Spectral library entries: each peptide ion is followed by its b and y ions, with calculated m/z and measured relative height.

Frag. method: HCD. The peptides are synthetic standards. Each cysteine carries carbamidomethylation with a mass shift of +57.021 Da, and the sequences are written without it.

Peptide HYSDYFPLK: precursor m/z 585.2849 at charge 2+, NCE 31
1032.504 (35)(y8+) 1023.457 (7)(b8+) 910.373 (2)(b7+) 869.440 (45)(y7+) 813.320 (68)(b6+) 782.408 (4)(y6+) 667.381 (15)(y5+) 666.252 (35)(b5+)
504.318 (11)(y4+) 503.188 (19)(b4+) 455.690 (3)(b7++) 407.164 (3)(b6++) 388.162 (3)(b3+) 357.250 (100)(y3+) 333.630 (1)(b5++) 301.130 (64)(b2+)
260.197 (12)(y2+) 147.113 (39)(y1+)

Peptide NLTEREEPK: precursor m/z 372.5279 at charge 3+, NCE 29
501.267 (10)(y8++) 444.725 (90)(y7++) 394.201 (40)(y6++) 373.208 (19)(y3+) 329.680 (11)(y5++) 244.166 (100)(y2+) 147.113 (38)(y1+)

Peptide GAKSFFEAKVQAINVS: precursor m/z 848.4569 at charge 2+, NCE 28
1491.795 (3)(b14+) 1439.753 (14)(y13+) 1377.753 (28)(b13+) 1352.721 (12)(y12+) 1264.668 (20)(b12+) 1205.652 (17)(y11+) 1193.631 (22)(b11+) 1065.573 (25)(b10+)
1058.584 (15)(y10+) 966.504 (20)(b9+) 929.541 (18)(y9+) 858.504 (12)(y8+) 838.409 (34)(b8+) 795.936 (85)(b15++) 784.428 (10)(y14++) 767.372 (30)(b7+)
746.401 (100)(b14++) 730.409 (4)(y7+) 720.380 (3)(y13++) 689.380 (49)(b13++) 638.330 (33)(b6+) 632.838 (42)(b12++) 631.341 (13)(y6+) 597.319 (12)(b11++)
533.290 (6)(b10++) 491.261 (29)(b5+) 483.756 (2)(b9++) 432.245 (6)(y4+) 344.193 (33)(b4+) 319.161 (14)(y3+) 257.161 (23)(b3+) 205.118 (10)(y2+)
129.066 (3)(b2+)

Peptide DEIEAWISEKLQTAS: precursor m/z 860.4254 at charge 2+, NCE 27
1442.716 (11)(b12+) 1362.690 (12)(y12+) 1314.658 (19)(b11+) 1233.647 (21)(y11+) 1201.573 (6)(b10+) 1162.610 (46)(y10+) 1073.479 (5)(b9+) 976.531 (70)(y9+)
944.436 (7)(b8+) 863.447 (100)(y8+) 857.404 (45)(b7+) 807.904 (4)(b14++) 776.415 (24)(y7+) 772.386 (30)(b13++) 744.320 (92)(b6+) 721.862 (9)(b12++)
681.849 (3)(y12++) 657.832 (6)(b11++) 647.372 (22)(y6+) 601.290 (10)(b10++) 558.241 (98)(b5+) 519.277 (6)(y5+) 487.203 (62)(b4+) 406.193 (15)(y4+)
358.161 (66)(b3+) 278.135 (30)(y3+) 245.077 (92)(b2+) 177.087 (11)(y2+) 106.050 (4)(y1+)

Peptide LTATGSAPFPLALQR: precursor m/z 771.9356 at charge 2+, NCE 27
1328.732 (3)(y13+) 1257.695 (5)(y12+) 1240.694 (1)(b13+) 1156.647 (15)(y11+) 1127.609 (1)(b12+) 1099.626 (9)(y10+) 1056.572 (1)(b11+) 1012.594 (14)(y9+)
941.557 (100)(y8+) 846.436 (1)(b9+) 844.504 (2)(y7+) 715.394 (1)(y14++) 697.436 (15)(y6+) 664.870 (2)(y13++) 629.351 (3)(y12++) 602.314 (7)(b7+)
531.277 (2)(b6+) 506.801 (2)(y9++) 487.299 (3)(y4+) 471.282 (4)(y8++) 444.245 (2)(b5+) 416.262 (4)(y3+) 387.224 (4)(b4+) 303.178 (3)(y2+)
286.176 (1)(b3+) 215.139 (4)(b2+) 175.119 (2)(y1+)

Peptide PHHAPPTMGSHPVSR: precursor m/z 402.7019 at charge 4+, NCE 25
971.473 (5)(y9+) 870.425 (13)(y8+) 739.385 (21)(y7+) 738.368 (4)(b7+) 682.363 (3)(y6+) 595.331 (8)(y5+) 583.293 (39)(y11++) 540.268 (10)(b5+)
534.766 (100)(y10++) 504.249 (7)(y14+++) 486.240 (61)(y9++) 458.563 (6)(y13+++) 458.272 (72)(y4+) 443.215 (62)(b4+) 435.716 (60)(y8++) 389.198 (90)(y11+++)
372.178 (32)(b3+) 370.196 (28)(y7++) 369.688 (8)(b7++) 361.219 (9)(y3+) 356.847 (12)(y10+++) 319.164 (15)(b6++) 298.169 (11)(y5++) 270.638 (46)(b5++)
262.151 (9)(y2+) 235.119 (42)(b2+) 229.640 (57)(y4++) 222.111 (18)(b4++) 186.593 (6)(b3++) 175.119 (4)(y1+)

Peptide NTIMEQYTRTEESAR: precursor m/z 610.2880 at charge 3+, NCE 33
857.907 (5)(y14++) 807.383 (64)(y13++) 750.841 (100)(y12++) 692.321 (4)(y6+) 685.321 (35)(y11++) 620.799 (19)(y10++) 591.273 (1)(y5+) 589.265 (7)(b5+)
556.770 (6)(y9++) 475.239 (3)(y8++) 462.231 (5)(y4+) 333.188 (7)(y3+) 329.182 (4)(b3+) 216.098 (16)(b2+) 175.119 (8)(y1+)

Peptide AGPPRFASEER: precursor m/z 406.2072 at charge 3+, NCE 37
913.453 (1)(b9+) 738.342 (25)(y6+) 626.341 (1)(b6+) 591.273 (11)(y5+) 573.289 (19)(y10++) 544.778 (23)(y9++) 520.236 (10)(y4+) 496.251 (100)(y8++)
447.725 (6)(y7++) 433.204 (4)(y3+) 304.162 (44)(y2+) 226.119 (2)(b3+) 175.119 (39)(y1+) 129.066 (14)(b2+)

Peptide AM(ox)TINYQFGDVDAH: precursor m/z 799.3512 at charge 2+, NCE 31
1379.623 (22)(y12+) 1278.575 (15)(y11+) 1165.491 (64)(y10+) 1051.448 (36)(y9+) 888.385 (18)(y8+) 838.376 (3)(b7+) 760.326 (72)(y7+) 710.318 (11)(b6+)
613.258 (63)(y6+) 556.236 (13)(y5+) 547.254 (9)(b5+) 526.228 (1)(y9++) 441.209 (32)(y4+) 433.212 (11)(b4+) 342.141 (46)(y3+) 320.127 (95)(b3+)
227.114 (52)(y2+) 219.080 (100)(b2+) 156.077 (74)(y1+)

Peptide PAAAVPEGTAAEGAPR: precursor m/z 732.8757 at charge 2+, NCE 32
1367.691 (1)(y15+) 1296.654 (3)(y14+) 1225.617 (4)(y13+) 1154.580 (6)(y12+) 1055.512 (100)(y11+) 958.459 (3)(y10+) 829.416 (6)(y9+) 772.395 (1)(y8+)
671.347 (2)(y7+) 600.310 (1)(y6+) 577.794 (1)(y12++) 529.273 (1)(y5+) 528.259 (6)(y11++) 410.240 (17)(b5+) 400.230 (4)(y4+) 343.209 (1)(y3+)
311.171 (66)(b4+) 272.172 (2)(y2+) 240.134 (25)(b3+) 175.119 (1)(y1+) 169.097 (10)(b2+)

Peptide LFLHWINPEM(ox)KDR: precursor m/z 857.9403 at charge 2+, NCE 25
1540.762 (16)(b12+) 1341.637 (13)(y10+) 1204.578 (79)(y9+) 1150.604 (7)(b9+) 1018.499 (89)(y8+) 924.509 (27)(b7+) 905.415 (70)(y7+) 810.466 (43)(b6+)
801.398 (15)(y12++) 791.372 (44)(y6+) 727.864 (52)(y11++) 697.382 (63)(b5+) 694.319 (4)(y5+) 671.322 (100)(y10++) 602.793 (5)(y9++) 565.276 (9)(y4+)
511.303 (67)(b4+) 418.241 (4)(y3+) 290.146 (6)(y2+) 261.160 (21)(b2+) 175.119 (33)(y1+)

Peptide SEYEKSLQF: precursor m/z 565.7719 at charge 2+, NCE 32
1043.504 (1)(y8+) 965.457 (8)(b8+) 914.462 (57)(y7+) 837.399 (12)(b7+) 751.398 (25)(y6+) 724.315 (14)(b6+) 637.283 (6)(b5+) 622.356 (29)(y5+)
509.188 (11)(b4+) 494.261 (2)(y4+) 457.735 (2)(y7++) 419.203 (1)(b7++) 407.229 (2)(y3+) 380.145 (12)(b3+) 294.145 (11)(y2+) 217.082 (100)(b2+)
166.086 (63)(y1+)

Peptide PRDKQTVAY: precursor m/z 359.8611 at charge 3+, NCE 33
726.389 (3)(b6+) 709.388 (4)(y6+) 625.342 (13)(b5+) 497.283 (11)(b4+) 413.233 (4)(b7++) 369.188 (25)(b3+) 363.698 (11)(b6++) 355.198 (6)(y6++)
313.174 (10)(b5++) 254.161 (18)(b2+) 253.118 (9)(y2+) 249.145 (3)(b4++) 185.098 (2)(b3++) 182.081 (100)(y1+)